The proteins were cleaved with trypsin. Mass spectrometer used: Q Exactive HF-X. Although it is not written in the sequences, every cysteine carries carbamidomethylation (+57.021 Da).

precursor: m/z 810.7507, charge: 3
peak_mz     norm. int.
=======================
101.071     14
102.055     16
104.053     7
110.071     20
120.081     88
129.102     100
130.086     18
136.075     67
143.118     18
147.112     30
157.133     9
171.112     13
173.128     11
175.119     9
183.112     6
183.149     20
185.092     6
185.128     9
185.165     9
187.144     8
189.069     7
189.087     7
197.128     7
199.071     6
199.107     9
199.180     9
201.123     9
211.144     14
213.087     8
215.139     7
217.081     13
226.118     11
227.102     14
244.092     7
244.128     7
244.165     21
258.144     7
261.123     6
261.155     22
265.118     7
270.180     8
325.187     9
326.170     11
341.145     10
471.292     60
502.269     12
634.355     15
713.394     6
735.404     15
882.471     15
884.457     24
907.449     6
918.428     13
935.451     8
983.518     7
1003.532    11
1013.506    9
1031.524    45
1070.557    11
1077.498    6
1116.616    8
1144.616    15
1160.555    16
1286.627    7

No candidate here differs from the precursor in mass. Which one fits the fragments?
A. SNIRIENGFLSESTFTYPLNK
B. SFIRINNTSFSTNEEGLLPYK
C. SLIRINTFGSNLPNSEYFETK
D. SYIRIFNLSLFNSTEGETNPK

A.

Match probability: 99%
Peak labels: 102.055 = imm. E, 120.081 = imm. F, 129.102 = y1-H2O, 130.086 = y1-NH3, 136.075 = imm. Y, 147.112 = y1, 173.128 = internal LS-CO, 183.112 = internal LS-H2O, 183.149 = internal PL-CO, 189.087 = internal ST, 199.071 = internal SE-H2O, 201.123 = internal LS, 211.144 = internal PL, 217.081 = internal SE, 244.092 = internal EN, 244.128 = y2-NH3, 261.123 = internal YP, 261.155 = y2, 265.118 = internal TY, 325.187 = internal PLN, 471.292 = y4, 634.355 = y5, 713.394 = b6, 735.404 = y6, 882.471 = y7, 884.457 = b8, 983.518 = y8, 1003.532 = a9, 1013.506 = b9-H2O, 1031.524 = b9, 1070.557 = y9, 1116.616 = a10, 1144.616 = b10, 1286.627 = y11